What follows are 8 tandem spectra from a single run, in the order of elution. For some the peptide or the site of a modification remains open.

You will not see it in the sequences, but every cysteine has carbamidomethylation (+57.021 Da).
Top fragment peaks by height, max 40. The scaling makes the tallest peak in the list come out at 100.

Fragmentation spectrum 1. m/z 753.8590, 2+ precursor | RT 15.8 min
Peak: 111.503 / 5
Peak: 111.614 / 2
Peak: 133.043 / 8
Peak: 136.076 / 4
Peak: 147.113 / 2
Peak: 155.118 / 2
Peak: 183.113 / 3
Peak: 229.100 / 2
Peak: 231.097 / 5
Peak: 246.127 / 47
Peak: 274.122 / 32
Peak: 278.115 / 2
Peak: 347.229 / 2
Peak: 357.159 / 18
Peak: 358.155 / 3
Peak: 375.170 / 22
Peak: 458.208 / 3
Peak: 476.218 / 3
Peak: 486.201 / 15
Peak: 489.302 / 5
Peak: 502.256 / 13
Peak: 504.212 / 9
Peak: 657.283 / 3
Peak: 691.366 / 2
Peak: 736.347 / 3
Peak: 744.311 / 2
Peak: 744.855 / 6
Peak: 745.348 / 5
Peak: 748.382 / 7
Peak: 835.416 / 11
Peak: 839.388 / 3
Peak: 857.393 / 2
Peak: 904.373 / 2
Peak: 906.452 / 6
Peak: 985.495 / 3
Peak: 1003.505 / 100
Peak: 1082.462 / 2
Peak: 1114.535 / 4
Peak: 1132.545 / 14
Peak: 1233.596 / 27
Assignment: CLTEPASGSDAASIK [confident, 99%]
Calculated mass: 1505.7032 Da
Cleavages seen: 10 of 14
Observed mass: 1505.703 Da
Marked peaks:
Peak: 111.503 / 5 [n/a]
Peak: 111.614 / 2 [n/a]
Peak: 133.043 / 8 [a1]
Peak: 136.076 / 4 [n/a]
Peak: 147.113 / 2 [y1]
Peak: 155.118 / 2 [n/a]
Peak: 183.113 / 3 [n/a]
Peak: 229.100 / 2 [n/a]
Peak: 231.097 / 5 [int(TE)]
Peak: 246.127 / 47 [a2]
Peak: 274.122 / 32 [b2]
Peak: 278.115 / 2 [n/a]
Peak: 347.229 / 2 [y3]
Peak: 357.159 / 18 [b3-H2O]
Peak: 358.155 / 3 [n/a]
Peak: 375.170 / 22 [b3]
Peak: 458.208 / 3 [n/a]
Peak: 476.218 / 3 [a4]
Peak: 486.201 / 15 [b4-H2O]
Peak: 489.302 / 5 [y5]
Peak: 502.256 / 13 [y11^2]
Peak: 504.212 / 9 [b4]
Peak: 657.283 / 3 [n/a]
Peak: 691.366 / 2 [y7]
Peak: 736.347 / 3 [n/a]
Peak: 744.311 / 2 [n/a]
Peak: 744.855 / 6 [precursor-H2O^2]
Peak: 745.348 / 5 [precursor-NH3^2]
Peak: 748.382 / 7 [y8]
Peak: 835.416 / 11 [y9]
Peak: 839.388 / 3 [n/a]
Peak: 857.393 / 2 [n/a]
Peak: 904.373 / 2 [n/a]
Peak: 906.452 / 6 [y10]
Peak: 985.495 / 3 [y11-H2O]
Peak: 1003.505 / 100 [y11]
Peak: 1082.462 / 2 [n/a]
Peak: 1114.535 / 4 [y12-H2O]
Peak: 1132.545 / 14 [y12]
Peak: 1233.596 / 27 [y13]

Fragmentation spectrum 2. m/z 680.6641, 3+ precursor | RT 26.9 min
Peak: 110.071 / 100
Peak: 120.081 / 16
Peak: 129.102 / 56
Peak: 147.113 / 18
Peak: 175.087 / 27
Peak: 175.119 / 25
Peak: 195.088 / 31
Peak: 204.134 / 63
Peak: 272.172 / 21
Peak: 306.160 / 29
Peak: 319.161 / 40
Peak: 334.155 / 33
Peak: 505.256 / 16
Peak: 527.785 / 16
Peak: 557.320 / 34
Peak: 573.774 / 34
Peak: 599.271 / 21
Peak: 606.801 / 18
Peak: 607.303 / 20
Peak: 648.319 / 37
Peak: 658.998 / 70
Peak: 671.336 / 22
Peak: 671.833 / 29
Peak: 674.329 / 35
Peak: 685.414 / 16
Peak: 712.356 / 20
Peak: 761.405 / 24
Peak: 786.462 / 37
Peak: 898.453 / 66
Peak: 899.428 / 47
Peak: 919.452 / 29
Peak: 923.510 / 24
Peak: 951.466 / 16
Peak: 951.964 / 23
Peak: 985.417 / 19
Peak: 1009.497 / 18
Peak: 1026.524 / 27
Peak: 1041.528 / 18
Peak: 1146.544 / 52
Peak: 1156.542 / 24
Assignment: HGM[+15.9949]WGSALEMHTKPWVR selected as M+1 [fairly confident, 95%]
Calculated mass: 2037.9666 Da
Cleavages seen: 8 of 16
Observed mass: 2038.970 Da (M+1 peak)
Marked peaks:
Peak: 110.071 / 100 [imm(H)]
Peak: 120.081 / 16 [n/a]
Peak: 129.102 / 56 [n/a]
Peak: 147.113 / 18 [n/a]
Peak: 175.087 / 27 [n/a]
Peak: 175.119 / 25 [y1]
Peak: 195.088 / 31 [b2]
Peak: 204.134 / 63 [n/a]
Peak: 272.172 / 21 [n/a]
Peak: 306.160 / 29 [n/a]
Peak: 319.161 / 40 [n/a]
Peak: 334.155 / 33 [n/a]
Peak: 505.256 / 16 [n/a]
Peak: 527.785 / 16 [y8^2]
Peak: 557.320 / 34 [y4]
Peak: 573.774 / 34 [n/a]
Peak: 599.271 / 21 [n/a]
Peak: 606.801 / 18 [n/a]
Peak: 607.303 / 20 [n/a]
Peak: 648.319 / 37 [n/a]
Peak: 658.998 / 70 [precursor-CH4SO^3]
Peak: 671.336 / 22 [n/a]
Peak: 671.833 / 29 [n/a]
Peak: 674.329 / 35 [precursor-H2O^3]
Peak: 685.414 / 16 [y5]
Peak: 712.356 / 20 [n/a]
Peak: 761.405 / 24 [n/a]
Peak: 786.462 / 37 [y6]
Peak: 898.453 / 66 [n/a]
Peak: 899.428 / 47 [n/a]
Peak: 919.452 / 29 [n/a]
Peak: 923.510 / 24 [y7]
Peak: 951.466 / 16 [y16^2]
Peak: 951.964 / 23 [y16^2 isotope]
Peak: 985.417 / 19 [b9]
Peak: 1009.497 / 18 [n/a]
Peak: 1026.524 / 27 [n/a]
Peak: 1041.528 / 18 [n/a]
Peak: 1146.544 / 52 [n/a]
Peak: 1156.542 / 24 [n/a]

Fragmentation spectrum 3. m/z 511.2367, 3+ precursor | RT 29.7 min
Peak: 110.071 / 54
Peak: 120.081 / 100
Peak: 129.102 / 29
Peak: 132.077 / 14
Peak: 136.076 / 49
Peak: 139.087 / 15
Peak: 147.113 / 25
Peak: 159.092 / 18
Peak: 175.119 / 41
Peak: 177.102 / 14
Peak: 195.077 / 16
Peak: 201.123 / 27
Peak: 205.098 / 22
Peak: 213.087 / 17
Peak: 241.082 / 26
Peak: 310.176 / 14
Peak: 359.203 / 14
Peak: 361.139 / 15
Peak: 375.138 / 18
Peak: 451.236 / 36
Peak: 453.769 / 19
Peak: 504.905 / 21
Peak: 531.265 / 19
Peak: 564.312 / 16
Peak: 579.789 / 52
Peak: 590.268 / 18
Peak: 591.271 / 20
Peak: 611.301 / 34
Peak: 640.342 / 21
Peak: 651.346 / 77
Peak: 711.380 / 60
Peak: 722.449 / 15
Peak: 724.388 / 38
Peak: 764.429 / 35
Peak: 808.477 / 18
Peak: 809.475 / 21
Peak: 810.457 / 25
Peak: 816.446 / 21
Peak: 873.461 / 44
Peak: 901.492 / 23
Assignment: QEDPCHISIFER selected as M+1 [fairly confident, 85%] / Q[+0.9840]EDPCHISIFER [doubtful, 15%]
Calculated mass: 1529.6933 Da
Cleavages seen: 8 of 11
Observed mass: 1530.688 Da (M+1 peak)
Marked peaks for the first candidate:
Peak: 110.071 / 54 [imm(H)]
Peak: 120.081 / 100 [imm(F)]
Peak: 129.102 / 29 [n/a]
Peak: 132.077 / 14 [n/a]
Peak: 136.076 / 49 [n/a]
Peak: 139.087 / 15 [n/a]
Peak: 147.113 / 25 [n/a]
Peak: 159.092 / 18 [n/a]
Peak: 175.119 / 41 [y1]
Peak: 177.102 / 14 [n/a]
Peak: 195.077 / 16 [n/a]
Peak: 201.123 / 27 [int(IS)]
Peak: 205.098 / 22 [n/a]
Peak: 213.087 / 17 [int(DP)]
Peak: 241.082 / 26 [b2-NH3]
Peak: 310.176 / 14 [n/a]
Peak: 359.203 / 14 [n/a]
Peak: 361.139 / 15 [n/a]
Peak: 375.138 / 18 [b6-H2O^2]
Peak: 451.236 / 36 [y3]
Peak: 453.769 / 19 [n/a]
Peak: 504.905 / 21 [precursor-H2O^3]
Peak: 531.265 / 19 [y8^2]
Peak: 564.312 / 16 [y4]
Peak: 579.789 / 52 [y9^2]
Peak: 590.268 / 18 [n/a]
Peak: 591.271 / 20 [n/a]
Peak: 611.301 / 34 [n/a]
Peak: 640.342 / 21 [n/a]
Peak: 651.346 / 77 [y5]
Peak: 711.380 / 60 [n/a]
Peak: 722.449 / 15 [n/a]
Peak: 724.388 / 38 [n/a]
Peak: 764.429 / 35 [y6]
Peak: 808.477 / 18 [n/a]
Peak: 809.475 / 21 [n/a]
Peak: 810.457 / 25 [n/a]
Peak: 816.446 / 21 [n/a]
Peak: 873.461 / 44 [n/a]
Peak: 901.492 / 23 [y7]

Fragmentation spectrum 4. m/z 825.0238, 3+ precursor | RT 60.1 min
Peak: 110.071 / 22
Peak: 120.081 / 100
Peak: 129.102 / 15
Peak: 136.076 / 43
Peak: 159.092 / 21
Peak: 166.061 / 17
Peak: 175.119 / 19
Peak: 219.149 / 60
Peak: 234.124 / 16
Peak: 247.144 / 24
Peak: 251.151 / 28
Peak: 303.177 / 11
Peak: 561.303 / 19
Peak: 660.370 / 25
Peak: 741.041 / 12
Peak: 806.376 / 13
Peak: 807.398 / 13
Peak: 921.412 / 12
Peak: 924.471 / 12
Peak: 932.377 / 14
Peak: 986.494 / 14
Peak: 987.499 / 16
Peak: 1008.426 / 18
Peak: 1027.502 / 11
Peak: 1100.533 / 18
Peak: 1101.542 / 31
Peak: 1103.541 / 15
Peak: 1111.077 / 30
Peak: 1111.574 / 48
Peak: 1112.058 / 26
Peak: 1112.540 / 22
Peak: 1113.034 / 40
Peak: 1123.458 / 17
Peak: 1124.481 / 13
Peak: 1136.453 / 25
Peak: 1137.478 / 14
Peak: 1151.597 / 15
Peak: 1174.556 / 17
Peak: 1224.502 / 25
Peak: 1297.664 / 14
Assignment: GHWN[+0.9840]SYWFGITDSDTEDQWK [leaning, 70%] / GHWNSYWFGITDSDTEDQWK selected as M+1 [doubtful, 20%]
Observed mass: 2472.050 Da
Marked peaks for the first candidate:
Peak: 110.071 / 22 [imm(H)]
Peak: 120.081 / 100 [imm(F)]
Peak: 129.102 / 15 [y1-H2O]
Peak: 136.076 / 43 [imm(Y)]
Peak: 159.092 / 21 [imm(W)]
Peak: 166.061 / 17 [n/a]
Peak: 175.119 / 19 [n/a]
Peak: 219.149 / 60 [n/a]
Peak: 234.124 / 16 [n/a]
Peak: 247.144 / 24 [n/a]
Peak: 251.151 / 28 [n/a]
Peak: 303.177 / 11 [n/a]
Peak: 561.303 / 19 [n/a]
Peak: 660.370 / 25 [n/a]
Peak: 741.041 / 12 [n/a]
Peak: 806.376 / 13 [y6]
Peak: 807.398 / 13 [n/a]
Peak: 921.412 / 12 [y7]
Peak: 924.471 / 12 [n/a]
Peak: 932.377 / 14 [b7]
Peak: 986.494 / 14 [n/a]
Peak: 987.499 / 16 [n/a]
Peak: 1008.426 / 18 [y8]
Peak: 1027.502 / 11 [n/a]
Peak: 1100.533 / 18 [n/a]
Peak: 1101.542 / 31 [n/a]
Peak: 1103.541 / 15 [n/a]
Peak: 1111.077 / 30 [n/a]
Peak: 1111.574 / 48 [n/a]
Peak: 1112.058 / 26 [n/a]
Peak: 1112.540 / 22 [n/a]
Peak: 1113.034 / 40 [n/a]
Peak: 1123.458 / 17 [y9]
Peak: 1124.481 / 13 [n/a]
Peak: 1136.453 / 25 [b9]
Peak: 1137.478 / 14 [n/a]
Peak: 1151.597 / 15 [n/a]
Peak: 1174.556 / 17 [n/a]
Peak: 1224.502 / 25 [y10]
Peak: 1297.664 / 14 [n/a]

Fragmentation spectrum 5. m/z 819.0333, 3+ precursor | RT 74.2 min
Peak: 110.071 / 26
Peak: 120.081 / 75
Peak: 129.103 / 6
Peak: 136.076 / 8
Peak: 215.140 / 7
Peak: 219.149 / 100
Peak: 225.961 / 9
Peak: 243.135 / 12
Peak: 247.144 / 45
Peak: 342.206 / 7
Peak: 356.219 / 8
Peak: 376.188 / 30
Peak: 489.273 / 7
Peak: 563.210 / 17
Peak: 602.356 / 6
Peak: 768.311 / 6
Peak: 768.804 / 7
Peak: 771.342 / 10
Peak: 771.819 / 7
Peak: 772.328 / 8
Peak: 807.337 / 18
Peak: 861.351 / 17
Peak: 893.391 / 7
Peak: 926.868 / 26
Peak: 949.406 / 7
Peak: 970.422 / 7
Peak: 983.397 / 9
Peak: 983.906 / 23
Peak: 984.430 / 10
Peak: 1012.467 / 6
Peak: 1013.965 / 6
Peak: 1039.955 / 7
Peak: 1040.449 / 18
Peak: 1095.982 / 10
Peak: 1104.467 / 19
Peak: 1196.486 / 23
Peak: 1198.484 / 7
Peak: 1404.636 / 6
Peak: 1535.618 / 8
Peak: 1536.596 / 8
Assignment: FVELLMWSDHPEYPFHDEY selected as M+1 [confident, 99%]
Calculated mass: 2453.0674 Da
Cleavages seen: 9 of 18
Observed mass: 2454.078 Da (M+1 peak)
Marked peaks:
Peak: 110.071 / 26 [imm(H)]
Peak: 120.081 / 75 [imm(F)]
Peak: 129.103 / 6 [n/a]
Peak: 136.076 / 8 [imm(Y)]
Peak: 215.140 / 7 [int(EL-CO)]
Peak: 219.149 / 100 [a2]
Peak: 225.961 / 9 [n/a]
Peak: 243.135 / 12 [int(EL)]
Peak: 247.144 / 45 [b2]
Peak: 342.206 / 7 [int(VEL)]
Peak: 356.219 / 8 [int(ELL)]
Peak: 376.188 / 30 [b3]
Peak: 489.273 / 7 [b4]
Peak: 563.210 / 17 [y4]
Peak: 602.356 / 6 [b5]
Peak: 768.311 / 6 [y12^2]
Peak: 768.804 / 7 [n/a]
Peak: 771.342 / 10 [n/a]
Peak: 771.819 / 7 [n/a]
Peak: 772.328 / 8 [n/a]
Peak: 807.337 / 18 [y6]
Peak: 861.351 / 17 [y13^2]
Peak: 893.391 / 7 [n/a]
Peak: 926.868 / 26 [y14^2]
Peak: 949.406 / 7 [n/a]
Peak: 970.422 / 7 [n/a]
Peak: 983.397 / 9 [y15^2]
Peak: 983.906 / 23 [y15^2 isotope]
Peak: 984.430 / 10 [n/a]
Peak: 1012.467 / 6 [n/a]
Peak: 1013.965 / 6 [n/a]
Peak: 1039.955 / 7 [y16^2]
Peak: 1040.449 / 18 [y16^2 isotope]
Peak: 1095.982 / 10 [n/a]
Peak: 1104.467 / 19 [y17^2]
Peak: 1196.486 / 23 [y9]
Peak: 1198.484 / 7 [n/a]
Peak: 1404.636 / 6 [n/a]
Peak: 1535.618 / 8 [y12]
Peak: 1536.596 / 8 [n/a]

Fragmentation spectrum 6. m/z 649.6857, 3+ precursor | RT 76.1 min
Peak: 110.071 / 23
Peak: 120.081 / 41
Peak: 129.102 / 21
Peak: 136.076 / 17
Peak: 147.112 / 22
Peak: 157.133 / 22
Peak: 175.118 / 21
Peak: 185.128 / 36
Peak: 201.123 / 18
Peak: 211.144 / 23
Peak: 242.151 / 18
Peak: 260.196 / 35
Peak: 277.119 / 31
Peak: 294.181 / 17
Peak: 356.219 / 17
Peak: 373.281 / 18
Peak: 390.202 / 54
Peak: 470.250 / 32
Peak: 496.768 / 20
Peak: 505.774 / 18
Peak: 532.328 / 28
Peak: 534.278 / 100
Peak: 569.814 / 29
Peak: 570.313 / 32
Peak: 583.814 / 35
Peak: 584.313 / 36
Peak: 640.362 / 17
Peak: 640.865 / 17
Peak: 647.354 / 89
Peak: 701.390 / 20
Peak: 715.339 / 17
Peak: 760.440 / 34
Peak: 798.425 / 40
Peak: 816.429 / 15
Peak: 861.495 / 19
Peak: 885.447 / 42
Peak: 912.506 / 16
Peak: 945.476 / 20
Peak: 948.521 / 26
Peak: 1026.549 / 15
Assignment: LSDYHVVALSTIDLLMR selected as M+1 [confident, 99%]
Calculated mass: 1945.0343 Da
Cleavages seen: 9 of 16
Observed mass: 1946.035 Da (M+1 peak)
Marked peaks:
Peak: 110.071 / 23 [imm(H)]
Peak: 120.081 / 41 [n/a]
Peak: 129.102 / 21 [n/a]
Peak: 136.076 / 17 [imm(Y)]
Peak: 147.112 / 22 [n/a]
Peak: 157.133 / 22 [n/a]
Peak: 175.118 / 21 [y1]
Peak: 185.128 / 36 [n/a]
Peak: 201.123 / 18 [b2]
Peak: 211.144 / 23 [n/a]
Peak: 242.151 / 18 [n/a]
Peak: 260.196 / 35 [n/a]
Peak: 277.119 / 31 [n/a]
Peak: 294.181 / 17 [n/a]
Peak: 356.219 / 17 [n/a]
Peak: 373.281 / 18 [n/a]
Peak: 390.202 / 54 [n/a]
Peak: 470.250 / 32 [n/a]
Peak: 496.768 / 20 [n/a]
Peak: 505.774 / 18 [n/a]
Peak: 532.328 / 28 [y4]
Peak: 534.278 / 100 [b10-H2O^2]
Peak: 569.814 / 29 [n/a]
Peak: 570.313 / 32 [n/a]
Peak: 583.814 / 35 [n/a]
Peak: 584.313 / 36 [n/a]
Peak: 640.362 / 17 [n/a]
Peak: 640.865 / 17 [n/a]
Peak: 647.354 / 89 [y5]
Peak: 701.390 / 20 [n/a]
Peak: 715.339 / 17 [b6]
Peak: 760.440 / 34 [y6]
Peak: 798.425 / 40 [n/a]
Peak: 816.429 / 15 [n/a]
Peak: 861.495 / 19 [y7]
Peak: 885.447 / 42 [b8]
Peak: 912.506 / 16 [n/a]
Peak: 945.476 / 20 [n/a]
Peak: 948.521 / 26 [y8]
Peak: 1026.549 / 15 [n/a]

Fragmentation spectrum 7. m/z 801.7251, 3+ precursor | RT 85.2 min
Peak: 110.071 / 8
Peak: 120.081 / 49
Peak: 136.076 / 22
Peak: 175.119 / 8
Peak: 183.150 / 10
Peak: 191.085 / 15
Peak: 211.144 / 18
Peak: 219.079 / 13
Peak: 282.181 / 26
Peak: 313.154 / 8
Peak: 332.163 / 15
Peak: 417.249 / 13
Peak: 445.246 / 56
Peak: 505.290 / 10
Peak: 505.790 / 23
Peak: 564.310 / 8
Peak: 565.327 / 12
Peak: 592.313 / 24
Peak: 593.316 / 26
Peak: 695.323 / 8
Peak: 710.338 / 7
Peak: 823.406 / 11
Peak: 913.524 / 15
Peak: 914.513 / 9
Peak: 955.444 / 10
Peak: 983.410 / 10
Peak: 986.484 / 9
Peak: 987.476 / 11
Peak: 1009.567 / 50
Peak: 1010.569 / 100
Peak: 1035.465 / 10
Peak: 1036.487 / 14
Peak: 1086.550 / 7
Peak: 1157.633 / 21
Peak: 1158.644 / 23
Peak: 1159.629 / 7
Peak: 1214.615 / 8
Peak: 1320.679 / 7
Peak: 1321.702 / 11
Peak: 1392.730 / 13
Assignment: M[+15.9949]AISDELHYLEVYLTDEFAK [leaning, 70%]
Observed mass: 2402.153 Da
Marked peaks:
Peak: 110.071 / 8 [imm(H)]
Peak: 120.081 / 49 [imm(F)]
Peak: 136.076 / 22 [imm(Y)]
Peak: 175.119 / 8 [n/a]
Peak: 183.150 / 10 [n/a]
Peak: 191.085 / 15 [a2]
Peak: 211.144 / 18 [n/a]
Peak: 219.079 / 13 [b2]
Peak: 282.181 / 26 [n/a]
Peak: 313.154 / 8 [n/a]
Peak: 332.163 / 15 [b3]
Peak: 417.249 / 13 [n/a]
Peak: 445.246 / 56 [n/a]
Peak: 505.290 / 10 [n/a]
Peak: 505.790 / 23 [n/a]
Peak: 564.310 / 8 [n/a]
Peak: 565.327 / 12 [n/a]
Peak: 592.313 / 24 [n/a]
Peak: 593.316 / 26 [n/a]
Peak: 695.323 / 8 [n/a]
Peak: 710.338 / 7 [y6]
Peak: 823.406 / 11 [y7]
Peak: 913.524 / 15 [n/a]
Peak: 914.513 / 9 [n/a]
Peak: 955.444 / 10 [b16^2]
Peak: 983.410 / 10 [n/a]
Peak: 986.484 / 9 [y8]
Peak: 987.476 / 11 [n/a]
Peak: 1009.567 / 50 [n/a]
Peak: 1010.569 / 100 [n/a]
Peak: 1035.465 / 10 [n/a]
Peak: 1036.487 / 14 [y17^2]
Peak: 1086.550 / 7 [n/a]
Peak: 1157.633 / 21 [n/a]
Peak: 1158.644 / 23 [n/a]
Peak: 1159.629 / 7 [n/a]
Peak: 1214.615 / 8 [y10]
Peak: 1320.679 / 7 [n/a]
Peak: 1321.702 / 11 [n/a]
Peak: 1392.730 / 13 [n/a]

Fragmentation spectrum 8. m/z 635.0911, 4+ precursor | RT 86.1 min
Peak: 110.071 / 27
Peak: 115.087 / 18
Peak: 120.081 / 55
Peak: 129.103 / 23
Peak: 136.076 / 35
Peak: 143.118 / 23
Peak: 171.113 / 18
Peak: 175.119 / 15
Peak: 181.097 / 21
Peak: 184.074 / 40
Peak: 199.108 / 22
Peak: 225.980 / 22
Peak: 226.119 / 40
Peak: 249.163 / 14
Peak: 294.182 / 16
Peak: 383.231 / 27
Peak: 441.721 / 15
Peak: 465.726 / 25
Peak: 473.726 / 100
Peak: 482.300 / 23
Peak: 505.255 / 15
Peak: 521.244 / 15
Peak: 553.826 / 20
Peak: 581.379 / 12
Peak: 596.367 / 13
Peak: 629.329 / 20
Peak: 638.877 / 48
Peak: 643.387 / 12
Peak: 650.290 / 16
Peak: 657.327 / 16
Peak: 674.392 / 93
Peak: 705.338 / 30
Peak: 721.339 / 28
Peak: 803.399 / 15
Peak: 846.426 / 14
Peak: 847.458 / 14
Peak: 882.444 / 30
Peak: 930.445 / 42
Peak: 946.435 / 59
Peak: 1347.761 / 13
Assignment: PTLAVVGFIHALGAIMPQAEM[+15.9949]QAR [tentative, 55%] / PTLAVVGFIHALGAIM[+15.9949]PQAEMQAR [doubtful, 30%]
Observed mass: 2536.335 Da
Marked peaks for the first candidate:
Peak: 110.071 / 27 [imm(H)]
Peak: 115.087 / 18 [n/a]
Peak: 120.081 / 55 [imm(F)]
Peak: 129.103 / 23 [n/a]
Peak: 136.076 / 35 [n/a]
Peak: 143.118 / 23 [n/a]
Peak: 171.113 / 18 [a2]
Peak: 175.119 / 15 [y1]
Peak: 181.097 / 21 [b2-H2O]
Peak: 184.074 / 40 [n/a]
Peak: 199.108 / 22 [b2]
Peak: 225.980 / 22 [n/a]
Peak: 226.119 / 40 [int(PQ)]
Peak: 249.163 / 14 [n/a]
Peak: 294.182 / 16 [b3-H2O]
Peak: 383.231 / 27 [b4]
Peak: 441.721 / 15 [n/a]
Peak: 465.726 / 25 [n/a]
Peak: 473.726 / 100 [y8^2]
Peak: 482.300 / 23 [b5]
Peak: 505.255 / 15 [n/a]
Peak: 521.244 / 15 [y4]
Peak: 553.826 / 20 [b11^2]
Peak: 581.379 / 12 [n/a]
Peak: 596.367 / 13 [n/a]
Peak: 629.329 / 20 [n/a]
Peak: 638.877 / 48 [b13^2]
Peak: 643.387 / 12 [n/a]
Peak: 650.290 / 16 [y5]
Peak: 657.327 / 16 [n/a]
Peak: 674.392 / 93 [b14^2]
Peak: 705.338 / 30 [n/a]
Peak: 721.339 / 28 [y6]
Peak: 803.399 / 15 [n/a]
Peak: 846.426 / 14 [n/a]
Peak: 847.458 / 14 [n/a]
Peak: 882.444 / 30 [y8-CH4SO]
Peak: 930.445 / 42 [n/a]
Peak: 946.435 / 59 [y8]
Peak: 1347.761 / 13 [b14]

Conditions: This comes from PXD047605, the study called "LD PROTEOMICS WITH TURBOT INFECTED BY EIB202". The origin of the sample is Scophthalmus maximus. Recorded for this sample: material: liver lipid droplets; time: 48 hours post-injection; treatment: PBS injection (control). The digestion used trypsin. How were the spectra acquired? On Q Exactive HF, using HCD.